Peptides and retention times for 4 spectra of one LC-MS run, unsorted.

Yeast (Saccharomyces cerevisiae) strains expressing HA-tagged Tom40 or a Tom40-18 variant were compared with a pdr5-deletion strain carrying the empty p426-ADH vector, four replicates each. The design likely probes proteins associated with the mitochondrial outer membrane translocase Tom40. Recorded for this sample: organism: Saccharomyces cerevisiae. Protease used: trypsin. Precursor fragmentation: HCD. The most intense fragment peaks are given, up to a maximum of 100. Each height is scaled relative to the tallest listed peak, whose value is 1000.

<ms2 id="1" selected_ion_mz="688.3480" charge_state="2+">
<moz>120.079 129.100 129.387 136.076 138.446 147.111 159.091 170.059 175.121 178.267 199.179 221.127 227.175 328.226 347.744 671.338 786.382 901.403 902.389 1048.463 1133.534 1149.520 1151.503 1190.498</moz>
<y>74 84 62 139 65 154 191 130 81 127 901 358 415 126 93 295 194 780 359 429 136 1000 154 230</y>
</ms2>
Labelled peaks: y_1 at 175.121, y_5 at 671.338, y_6 at 786.382, y_7 at 901.403, y_8 at 1048.463, y_9 at 1149.520, b_2 at 227.175, b_3 at 328.226, a_2 at 199.179, immonium F at 120.079, immonium Y at 136.076
Peptide candidates: {"LITFN[Deamidated]DYVSFR": "99%"}
Eluted at 101.3 min

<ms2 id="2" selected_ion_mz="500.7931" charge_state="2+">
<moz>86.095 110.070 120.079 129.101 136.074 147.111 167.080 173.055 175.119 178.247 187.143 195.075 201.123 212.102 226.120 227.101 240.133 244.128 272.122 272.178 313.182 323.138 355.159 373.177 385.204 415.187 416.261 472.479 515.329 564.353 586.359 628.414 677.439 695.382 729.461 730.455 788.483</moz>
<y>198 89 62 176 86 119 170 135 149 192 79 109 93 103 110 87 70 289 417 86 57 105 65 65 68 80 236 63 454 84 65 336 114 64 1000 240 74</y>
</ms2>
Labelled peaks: y_1 at 175.119, y_3 at 416.261, y_4 at 515.329, y_5 at 628.414, y_6 at 729.461, b_2 at 173.055, b_3 at 272.122, b_4-H2O at 355.159, a_3 at 244.128, internal VT at 201.123, immonium L/I at 86.095
Peptide candidates: {"N[Deamidated]GVTLVQIR": "98%"}
Eluted at 82.6 min

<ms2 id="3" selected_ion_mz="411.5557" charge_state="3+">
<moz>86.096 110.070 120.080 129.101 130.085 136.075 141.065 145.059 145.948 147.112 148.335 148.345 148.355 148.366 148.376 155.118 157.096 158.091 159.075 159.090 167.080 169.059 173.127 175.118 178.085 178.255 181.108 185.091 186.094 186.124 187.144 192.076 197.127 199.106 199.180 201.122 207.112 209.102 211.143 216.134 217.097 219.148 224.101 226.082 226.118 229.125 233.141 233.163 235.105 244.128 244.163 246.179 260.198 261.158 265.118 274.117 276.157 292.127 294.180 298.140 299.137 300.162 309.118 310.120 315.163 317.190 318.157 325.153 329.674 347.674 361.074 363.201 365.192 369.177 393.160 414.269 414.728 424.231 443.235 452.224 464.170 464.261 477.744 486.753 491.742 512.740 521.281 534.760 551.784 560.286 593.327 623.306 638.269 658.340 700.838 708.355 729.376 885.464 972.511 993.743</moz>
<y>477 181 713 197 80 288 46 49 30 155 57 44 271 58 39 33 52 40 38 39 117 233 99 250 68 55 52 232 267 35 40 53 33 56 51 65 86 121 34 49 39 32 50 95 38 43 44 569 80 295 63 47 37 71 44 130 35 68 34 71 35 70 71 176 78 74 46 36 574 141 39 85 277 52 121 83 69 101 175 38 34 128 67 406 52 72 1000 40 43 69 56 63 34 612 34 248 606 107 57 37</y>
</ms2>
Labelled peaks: y_1 at 175.118, y_3 at 317.190, y_4 at 464.261, y_5 at 521.281, y_6 at 658.340, y_6++ at 329.674, y_7 at 729.376, y_7++ at 365.192, y_8++ at 414.728, y_9 at 885.464, y_9++ at 443.235, y_10++ at 486.753, y_11++ at 560.286, b_2 at 261.158, y_1-NH3 at 158.091, y_3-NH3 at 300.162, y_10-H2O++ at 477.744, a_2 at 233.163, internal GV-CO at 129.101, internal SG at 145.059, internal GV at 157.096, internal AH-CO at 181.108, internal FS-CO at 207.112, internal AH at 209.102, internal FS-H2O at 217.097, internal SGV-H2O at 226.118, internal FS at 235.105, internal SGV at 244.128, internal FSG-H2O at 274.117, internal FSG at 292.127, internal SGVA at 315.163, immonium L/I at 86.096, immonium H at 110.070, immonium F at 120.080
Peptide candidates: {"LFSGVAHGFAAR": "99%"}
Eluted at 72.8 min

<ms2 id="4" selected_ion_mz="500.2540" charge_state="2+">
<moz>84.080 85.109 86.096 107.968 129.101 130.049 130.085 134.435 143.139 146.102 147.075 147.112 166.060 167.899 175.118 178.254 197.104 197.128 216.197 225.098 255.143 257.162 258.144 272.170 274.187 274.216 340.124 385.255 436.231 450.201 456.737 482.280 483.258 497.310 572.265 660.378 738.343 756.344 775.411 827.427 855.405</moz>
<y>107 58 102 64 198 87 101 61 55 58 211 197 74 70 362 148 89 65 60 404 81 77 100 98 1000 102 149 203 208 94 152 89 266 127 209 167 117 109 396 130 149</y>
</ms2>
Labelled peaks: y_1 at 147.112, y_4 at 497.310, y_5 at 660.378, y_6 at 775.411, y_7++ at 456.737, b_2 at 225.098, b_3 at 340.124, b_6 at 756.344, y_1-H2O at 129.101, y_1-NH3 at 130.085, b_6-H2O at 738.343, a_2 at 197.104, immonium K-NH3 at 84.080
Peptide candidates: {"SHDYPRPK": "99%"}
Eluted at 43.0 min